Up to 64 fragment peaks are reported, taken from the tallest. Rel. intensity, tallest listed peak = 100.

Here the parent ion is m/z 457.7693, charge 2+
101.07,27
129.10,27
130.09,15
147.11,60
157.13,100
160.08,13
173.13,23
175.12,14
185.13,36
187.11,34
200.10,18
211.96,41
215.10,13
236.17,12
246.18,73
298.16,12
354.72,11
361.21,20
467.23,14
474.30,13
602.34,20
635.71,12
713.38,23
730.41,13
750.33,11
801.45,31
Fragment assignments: [(147.11, "y1"), (246.18, "y2"), (361.21, "y3"), (474.30, "y4"), (602.34, "y5"), (730.41, "y6"), (801.45, "y7"), (185.13, "b2"), (129.10, "y1-H2O"), (130.09, "y1-NH3"), (713.38, "y6-NH3"), (157.13, "a2"), (187.11, "int DV-CO"), (200.10, "int AQ"), (215.10, "int DV"), (101.07, "immonium Q")]
Potential peptides:
  LAQQIDVK (0.99)
Chemical formula: C40H71N11O13
Monoisotopic mass: 913.5233 Da
Precursor mass error: +0.8 ppm
Matched intensity: 76%
Taxon: Bacillus subtilis
Precursor neutral mass: 913.524 Da
Stretches of unproven order: none

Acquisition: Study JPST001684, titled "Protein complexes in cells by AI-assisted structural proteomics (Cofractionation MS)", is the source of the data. Organism of origin: Bacillus subtilis subsp. subtilis str. 168. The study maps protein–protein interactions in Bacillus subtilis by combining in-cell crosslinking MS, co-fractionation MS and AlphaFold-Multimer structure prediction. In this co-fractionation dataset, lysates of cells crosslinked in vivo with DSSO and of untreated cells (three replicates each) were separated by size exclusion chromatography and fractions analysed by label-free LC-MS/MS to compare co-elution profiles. The sample: strain: 168. Digestion: trypsin. Instrument | Q Exactive.